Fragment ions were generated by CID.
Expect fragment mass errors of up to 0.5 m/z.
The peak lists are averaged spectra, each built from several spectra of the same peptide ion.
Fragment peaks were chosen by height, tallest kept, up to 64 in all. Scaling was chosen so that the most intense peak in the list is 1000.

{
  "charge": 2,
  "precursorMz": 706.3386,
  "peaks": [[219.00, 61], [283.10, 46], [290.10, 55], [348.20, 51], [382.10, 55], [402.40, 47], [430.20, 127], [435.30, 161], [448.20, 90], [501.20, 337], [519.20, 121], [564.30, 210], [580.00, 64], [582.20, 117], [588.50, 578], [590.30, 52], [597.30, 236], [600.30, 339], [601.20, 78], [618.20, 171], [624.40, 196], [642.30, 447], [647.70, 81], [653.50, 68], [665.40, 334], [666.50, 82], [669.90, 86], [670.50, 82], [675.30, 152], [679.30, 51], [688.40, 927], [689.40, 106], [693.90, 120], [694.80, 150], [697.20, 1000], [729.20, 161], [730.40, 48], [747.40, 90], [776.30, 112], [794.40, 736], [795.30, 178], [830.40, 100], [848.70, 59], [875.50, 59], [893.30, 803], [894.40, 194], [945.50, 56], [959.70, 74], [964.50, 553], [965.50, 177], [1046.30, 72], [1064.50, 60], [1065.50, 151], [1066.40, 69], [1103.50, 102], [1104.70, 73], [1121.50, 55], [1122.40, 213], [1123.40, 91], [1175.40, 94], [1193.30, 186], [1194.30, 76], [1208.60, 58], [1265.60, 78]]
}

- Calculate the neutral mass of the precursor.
  Multiplying (m/z − 1.00728) by 2 gives a neutral mass of 1410.663 Da.

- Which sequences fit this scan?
    FAAGTAVETESGSGK, probability 0.99

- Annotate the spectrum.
  348.20 y4; 435.30 y5; 564.30 y6; 665.40 y7; 794.40 y8; 893.30 y9; 964.50 y10; 1065.50 y11; 1122.40 y12; 597.30 y13++; 219.00 b2; 290.10 b3; 448.20 b5; 519.20 b6; 618.20 b7; 747.40 b8; 1064.50 b11; 1121.50 b12; 1208.60 b13; 1265.60 b14; 776.30 y8-H2O; 875.50 y9-H2O; 588.50 y13-H2O++; 430.20 b5-H2O; 501.20 b6-H2O; 600.30 b7-H2O; 830.40 b9-H2O; 1046.30 b11-H2O; 1103.50 b12-H2O; 590.30 a7; 697.20 parent-H2O++; 601.20 b7-H2O M+1; 666.50 y7 M+1; 795.30 y8 M+1; 894.40 y9 M+1; 965.50 y10 M+1; 1066.40 y11 M+1; 1104.70 b12-H2O M+1; 1123.40 y12 M+1

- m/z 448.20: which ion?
  mz=448.20; ion=b5; description=the first 5 residues (FAAGT), charge 1+